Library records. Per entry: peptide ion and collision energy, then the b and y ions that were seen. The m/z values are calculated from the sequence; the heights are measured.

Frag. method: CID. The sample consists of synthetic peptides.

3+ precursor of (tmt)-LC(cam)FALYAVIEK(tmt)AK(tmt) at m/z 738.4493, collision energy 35
343.254 31 b1
376.276 81 y1
402.789 38 y3++
447.313 41 y2
467.310 22 y4++
503.285 22 b2
523.852 38 y5++
573.387 34 y6++
608.905 38 y7++
650.353 41 b3
690.437 56 y8++
721.390 100 b4
746.979 9 y9++
782.497 28 y10++
804.571 41 y3
834.474 81 b5
856.032 38 y11++
884.018 88 b11++
919.536 69 b12++
933.613 53 y4
936.047 69 y12++
997.538 31 b6
1046.697 44 y5
1068.575 38 b7
1145.766 16 y6
1167.643 25 b8
1216.803 16 y7
1280.727 9 b9
1379.866 6 y8
1409.770 16 b10

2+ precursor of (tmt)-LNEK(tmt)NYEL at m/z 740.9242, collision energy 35
343.254 8 b1
457.297 5 b2
472.302 10 b4++
529.324 31 b5++
586.340 16 b3
610.856 51 b6++
675.377 100 b7++
895.509 17 y5
943.598 1 b4
1024.551 6 y6
1057.641 2 b5
1138.594 21 y7

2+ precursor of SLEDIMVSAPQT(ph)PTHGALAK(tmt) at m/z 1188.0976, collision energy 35
376.276 8 y1
447.313 1 y2
560.397 4 y3
631.434 3 y4
688.456 4 y5
689.317 5 b6
788.386 4 b7
843.943 100 y14++
872.884 5 b16++
875.418 2 b8
908.403 1 b17++
909.463 2 y15++
926.562 1 y7
1000.463 5 b19++
1043.508 3 b10
1144.582 8 y19++
1171.566 5 b11
1332.687 12 y10
1429.740 3 y11
1815.798 1 b17
1999.919 2 b19

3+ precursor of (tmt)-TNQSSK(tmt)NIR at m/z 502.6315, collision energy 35
445.261 50 b2
467.288 100 y6++
609.846 17 b7++
666.388 17 b8++